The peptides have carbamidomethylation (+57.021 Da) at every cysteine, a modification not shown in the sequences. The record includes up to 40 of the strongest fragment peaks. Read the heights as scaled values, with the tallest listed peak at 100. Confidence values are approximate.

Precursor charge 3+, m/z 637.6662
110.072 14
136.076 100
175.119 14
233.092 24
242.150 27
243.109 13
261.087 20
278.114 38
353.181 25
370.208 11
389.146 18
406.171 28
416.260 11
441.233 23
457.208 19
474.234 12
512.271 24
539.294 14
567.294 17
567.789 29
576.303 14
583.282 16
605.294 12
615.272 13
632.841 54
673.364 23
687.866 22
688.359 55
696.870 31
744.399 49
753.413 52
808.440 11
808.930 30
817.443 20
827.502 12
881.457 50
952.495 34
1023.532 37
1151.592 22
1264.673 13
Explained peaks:
* 175.119 = y1
* 416.260 = y3
* 673.364 = y5
* 744.399 = y6
* 881.457 = y7
* 441.233 = y7^2
* 952.495 = y8
* 1023.532 = y9
* 512.271 = y9^2
* 1151.592 = y10
* 576.303 = y10^2
* 1264.673 = y11
* 632.841 = y11^2
* 696.870 = y12^2
* 753.413 = y13^2
* 817.443 = y14^2
* 278.114 = b2
* 406.171 = b3
* 567.294 = y10-H2O^2
* 567.789 = y10-NH3^2
* 687.866 = y12-H2O^2
* 688.359 = y12-NH3^2
* 808.440 = y14-H2O^2
* 808.930 = y14-NH3^2
* 261.087 = b2-NH3
* 389.146 = b3-NH3
* 242.150 = QL internal
* 243.109 = NQ internal
* 370.208 = QLQ internal
* 110.072 = imm. H
* 136.076 = imm. Y
Likeliest peptide: YNQLQLQAAHAQEQIR
P(correct): 0.99
Mods: none | Chemical formula: C82H131N27O26 | Mass error: +0.5 ppm | Matched intensity: 86% | Bond coverage: 12 of 15 | Observed mass: 1909.977 Da

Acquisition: The material is from Homo sapiens. The fragmentation method was HCD.